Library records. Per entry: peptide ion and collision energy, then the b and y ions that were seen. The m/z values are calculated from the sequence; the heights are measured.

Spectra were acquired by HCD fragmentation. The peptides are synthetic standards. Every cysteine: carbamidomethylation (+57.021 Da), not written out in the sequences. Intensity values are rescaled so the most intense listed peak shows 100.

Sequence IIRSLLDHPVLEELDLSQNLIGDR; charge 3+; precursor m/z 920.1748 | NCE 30
(948.562 100) = b8
(572.846 97) = b10++
(758.430 93) = b13++
(474.785 83) = b8++
(902.469 77) = y8
(872.486 74) = b15++
(811.504 67) = b7
(573.336 63) = y5
(1130.580 61) = y10
(693.909 59) = b12++
(629.388 53) = b11++
(347.167 42) = y3
(1015.553 35) = y9
(1372.707 30) = y12
(1501.749 28) = y13
(1614.833 27) = y14
(523.311 27) = b9++
(1243.664 26) = y11
(814.972 25) = b14++
(175.119 25) = y1
(687.378 20) = y6
(460.251 20) = y4
(929.028 15) = b16++
(905.981 14) = y16++
(1093.594 11) = b19++
(972.544 11) = b17++
(1150.136 9) = b20++
(1206.678 8) = b21++
(974.510 8) = y17++
(696.477 7) = b6
(1713.902 7) = y15
(1144.684 7) = b10
(1810.954 6) = y16
(227.175 6) = b2
(290.146 6) = y2
(1036.573 5) = b18++
(383.277 5) = b3
(1188.624 5) = y21++

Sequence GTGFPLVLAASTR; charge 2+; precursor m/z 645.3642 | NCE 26
(927.562 100) = y9
(464.285 60) = y9++
(363.166 22) = b4
(618.357 21) = y6
(505.273 13) = y5
(717.425 11) = y7
(434.236 7) = y4
(537.819 6) = y10++
(830.509 5) = y8
(672.372 4) = b7
(363.199 4) = y3
(159.076 4) = b2
(216.098 3) = b3
(1131.652 3) = y11
(573.303 3) = b6
(460.219 2) = b5
(785.456 2) = b8
(276.167 1) = y2
(856.493 1) = b9
(566.330 1) = y11++
(1074.631 1) = y10
(175.119 1) = y1
(616.854 1) = y12++
(359.216 1) = y7++
(1014.562 1) = b11

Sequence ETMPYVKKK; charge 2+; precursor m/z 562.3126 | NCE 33
(762.487 100) = y6
(381.747 38) = y6++
(231.098 25) = b2
(403.303 17) = y3
(665.434 16) = y5
(893.528 16) = y7
(275.208 15) = y2
(502.371 12) = y4
(147.113 12) = y1
(447.267 12) = y7++
(497.791 5) = y8++
(977.512 3) = b8

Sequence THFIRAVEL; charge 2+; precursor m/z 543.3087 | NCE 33
(847.504 100) = y7
(239.114 52) = b2
(492.785 25) = y8++
(700.435 24) = y6
(587.351 11) = y5
(386.182 9) = b3
(477.761 6) = b8++
(413.240 6) = b7++
(363.706 6) = b6++
(132.102 5) = y1
(825.473 4) = b7
(954.516 4) = b8
(328.187 3) = b5++
(726.405 3) = b6
(984.562 2) = y8
(655.367 1) = b5
(499.266 1) = b4
(261.145 1) = y2